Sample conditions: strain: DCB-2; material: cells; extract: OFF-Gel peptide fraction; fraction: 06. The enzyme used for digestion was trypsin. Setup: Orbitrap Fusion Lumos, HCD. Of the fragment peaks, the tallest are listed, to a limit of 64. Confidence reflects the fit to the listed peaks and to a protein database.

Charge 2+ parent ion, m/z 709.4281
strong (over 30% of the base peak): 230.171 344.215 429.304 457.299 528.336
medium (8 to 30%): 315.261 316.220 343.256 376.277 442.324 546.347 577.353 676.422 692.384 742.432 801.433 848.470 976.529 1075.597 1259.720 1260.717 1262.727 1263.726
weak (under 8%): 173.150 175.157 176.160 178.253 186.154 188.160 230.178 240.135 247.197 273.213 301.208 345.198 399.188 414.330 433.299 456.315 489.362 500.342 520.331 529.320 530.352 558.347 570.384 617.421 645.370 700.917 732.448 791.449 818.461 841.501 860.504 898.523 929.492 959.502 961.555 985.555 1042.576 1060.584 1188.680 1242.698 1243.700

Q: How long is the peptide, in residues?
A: 10 amino acid residues.

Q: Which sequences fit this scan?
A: [+229.1629]-LVQGDVGSGK[+229.1629] (almost certain, 99%)

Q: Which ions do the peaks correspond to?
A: 230.17 [cleaved tag] | 315.26 [a1] | 343.26 [b1] | 376.28 [y1] | 414.33 [a2] | 433.30 [y2] | 442.32 [b2] | 520.33 [y3] | 570.38 [b3] | 577.35 [y4] | 676.42 [y5] | 700.92 [p-NH3++] | 742.43 [b5] | 791.45 [y6] | 841.50 [b6] | 848.47 [y7] | 898.52 [b7] | 959.50 [y8-NH3] | 976.53 [y8] | 985.56 [b8] | 1042.58 [b9] | 1075.60 [y9]

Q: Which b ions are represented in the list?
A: b1, b2, b3, b5, b6, b7, b8 and b9.

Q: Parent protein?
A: ATP-dependent DNA helicase RecG (Dhaf_3834, B8FS62), residues 413 to 422.